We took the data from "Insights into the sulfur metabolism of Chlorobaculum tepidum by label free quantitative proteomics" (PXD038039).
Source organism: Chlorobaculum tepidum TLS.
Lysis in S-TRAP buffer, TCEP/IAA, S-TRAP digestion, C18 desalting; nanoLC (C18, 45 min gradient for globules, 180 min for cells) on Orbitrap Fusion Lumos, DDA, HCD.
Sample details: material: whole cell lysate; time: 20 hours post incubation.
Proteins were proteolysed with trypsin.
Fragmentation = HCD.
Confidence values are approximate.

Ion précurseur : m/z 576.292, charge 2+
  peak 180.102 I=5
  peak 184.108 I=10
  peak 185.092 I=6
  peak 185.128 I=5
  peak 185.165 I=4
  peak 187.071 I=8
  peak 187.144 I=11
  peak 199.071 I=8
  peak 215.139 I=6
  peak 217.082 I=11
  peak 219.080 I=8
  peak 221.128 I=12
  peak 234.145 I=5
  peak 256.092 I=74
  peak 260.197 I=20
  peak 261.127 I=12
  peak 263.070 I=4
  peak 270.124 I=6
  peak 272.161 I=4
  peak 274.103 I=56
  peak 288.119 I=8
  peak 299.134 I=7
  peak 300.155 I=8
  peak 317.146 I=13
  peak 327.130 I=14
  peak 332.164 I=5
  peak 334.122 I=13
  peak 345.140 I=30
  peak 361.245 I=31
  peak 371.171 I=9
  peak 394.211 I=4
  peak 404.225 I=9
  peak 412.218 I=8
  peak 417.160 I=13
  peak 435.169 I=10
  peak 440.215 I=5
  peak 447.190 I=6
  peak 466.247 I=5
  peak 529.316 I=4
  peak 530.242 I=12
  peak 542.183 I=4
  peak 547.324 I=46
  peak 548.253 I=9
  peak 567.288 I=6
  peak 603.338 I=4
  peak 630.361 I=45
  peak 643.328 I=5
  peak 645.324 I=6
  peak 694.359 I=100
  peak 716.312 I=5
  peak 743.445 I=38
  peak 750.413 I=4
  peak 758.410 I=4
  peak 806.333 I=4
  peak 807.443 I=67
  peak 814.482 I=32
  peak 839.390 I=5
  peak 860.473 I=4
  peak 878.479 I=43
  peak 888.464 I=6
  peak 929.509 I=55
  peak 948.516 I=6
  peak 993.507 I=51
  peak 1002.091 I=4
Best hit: GTDAIM(ox)WTIK
Probability: 0.99
PTMs: oxidation on M6
Formula: C51H82N12O16S
Calculated mass: 1150.5692 Da
Matched intensity: 84%
Bond coverage: 7 of 9
Measured neutral mass: 1150.569 Da
Residues whose order the peaks leave open: G1-T2, I9-K10
Assignments:
internal AI 185.128
internal DA 187.071
internal TI-CO 187.144
internal TD-H2O 199.071
internal TI 215.139
internal TD 217.082
b3-H2O 256.092
y2 260.197
internal IM(ox) 261.127
b3 274.103
internal TDA 288.119
internal DAI 300.155
a4 317.146
b4-H2O 327.130
internal AIM(ox) 332.164
internal M(ox)W 334.122
b4 345.140
y3 361.245
y6++ 404.225
internal M(ox)WT-H2O 417.160
internal M(ox)WT 435.169
b5-H2O 440.215
internal DAIM(ox) 447.190
y4-H2O 529.316
y4 547.324
internal IM(ox)WT 548.253
precursor-H2O++ 567.288
y5-CH4SO 630.361
y5 694.359
y6-CH4SO 743.445
y6 807.443
y7-CH4SO 814.482
y7-H2O 860.473
y7 878.479
y8-CH4SO 929.509
y8 993.507